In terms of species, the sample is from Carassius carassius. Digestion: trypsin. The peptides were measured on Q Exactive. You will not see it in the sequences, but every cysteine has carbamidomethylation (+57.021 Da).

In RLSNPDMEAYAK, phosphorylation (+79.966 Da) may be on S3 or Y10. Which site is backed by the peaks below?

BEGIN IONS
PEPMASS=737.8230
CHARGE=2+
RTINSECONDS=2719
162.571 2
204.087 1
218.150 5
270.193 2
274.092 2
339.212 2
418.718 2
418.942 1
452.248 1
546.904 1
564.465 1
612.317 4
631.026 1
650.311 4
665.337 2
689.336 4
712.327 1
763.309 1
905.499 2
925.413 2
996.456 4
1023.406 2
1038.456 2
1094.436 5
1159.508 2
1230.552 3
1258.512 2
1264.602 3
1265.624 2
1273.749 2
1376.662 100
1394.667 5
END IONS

Looking at b8 at 1023.406, y9 at 1038.456 and b9 at 1094.436, the match is with S3, not with Y10. The modification is assigned to S3: RLS(ph)NPDMEAYAK.

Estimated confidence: confident, 99%
Peaks accounted for:
218.150,y2
270.193,b2
339.212,b3-H3PO4
452.248,y4
665.337,b6-H3PO4
712.327,y6
763.309,b6
925.413,b8-H3PO4
996.456,b9-H3PO4
1023.406,b8
1038.456,y9
1094.436,b9
1159.508,b10-H3PO4
1230.552,b11-H3PO4